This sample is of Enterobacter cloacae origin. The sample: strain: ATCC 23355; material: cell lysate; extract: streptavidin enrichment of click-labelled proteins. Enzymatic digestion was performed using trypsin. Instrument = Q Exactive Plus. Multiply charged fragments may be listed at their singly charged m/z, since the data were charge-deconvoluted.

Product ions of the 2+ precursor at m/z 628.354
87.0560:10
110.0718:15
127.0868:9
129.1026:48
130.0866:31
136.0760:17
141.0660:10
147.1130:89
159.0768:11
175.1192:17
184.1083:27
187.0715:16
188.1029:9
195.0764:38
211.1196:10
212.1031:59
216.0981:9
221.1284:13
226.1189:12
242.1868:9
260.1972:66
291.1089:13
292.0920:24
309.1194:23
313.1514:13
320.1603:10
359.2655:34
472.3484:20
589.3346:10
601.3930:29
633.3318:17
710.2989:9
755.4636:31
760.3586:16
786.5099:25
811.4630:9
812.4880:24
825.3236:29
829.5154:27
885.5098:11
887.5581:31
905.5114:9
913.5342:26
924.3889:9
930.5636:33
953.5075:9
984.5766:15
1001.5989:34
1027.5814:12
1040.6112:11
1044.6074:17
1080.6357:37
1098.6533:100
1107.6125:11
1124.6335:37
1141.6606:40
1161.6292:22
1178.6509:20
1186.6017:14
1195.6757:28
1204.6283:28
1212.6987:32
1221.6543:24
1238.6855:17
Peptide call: NPNTGK[Carbamyl]EIIVK
Estimated probability: 80%
Not ruled out: NPNTGK[Carbamyl]EIVIK (10%)
The order of two neighbouring residues is in doubt.
Observed mass: 1254.693 Da
Ions assigned (first sequence):
87.0560:10 = a1
110.0718:15 = ?
127.0868:9 = ?
129.1026:48 = y1-H2O
130.0866:31 = y1-NH3
136.0760:17 = ?
141.0660:10 = int(TG-H2O)
147.1130:89 = y1
159.0768:11 = int(TG)
175.1192:17 = ?
184.1083:27 = a2
187.0715:16 = ?
188.1029:9 = int(NT-CO)
195.0764:38 = b2-NH3
211.1196:10 = ?
212.1031:59 = b2
216.0981:9 = int(NT)
221.1284:13 = ?
226.1189:12 = ?
242.1868:9 = ?
260.1972:66 = ?
291.1089:13 = ?
292.0920:24 = ?
309.1194:23 = b3-NH3
313.1514:13 = int(PNT)
320.1603:10 = ?
359.2655:34 = y3
472.3484:20 = y4
589.3346:10 = ?
601.3930:29 = y5
633.3318:17 = ?
710.2989:9 = ?
755.4636:31 = y6-NH3
760.3586:16 = ?
786.5099:25 = ?
811.4630:9 = ?
812.4880:24 = y7-NH3
825.3236:29 = ?
829.5154:27 = y7
885.5098:11 = ?
887.5581:31 = ?
905.5114:9 = ?
913.5342:26 = y8-NH3
924.3889:9 = ?
930.5636:33 = y8
953.5075:9 = ?
984.5766:15 = ?
1001.5989:34 = ?
1027.5814:12 = y9-NH3
1040.6112:11 = ?
1044.6074:17 = y9
1080.6357:37 = ?
1098.6533:100 = ?
1107.6125:11 = ?
1124.6335:37 = y10-NH3
1141.6606:40 = y10
1161.6292:22 = ?
1178.6509:20 = ?
1186.6017:14 = ?
1195.6757:28 = ?
1204.6283:28 = ?
1212.6987:32 = ?
1221.6543:24 = ?
1238.6855:17 = ?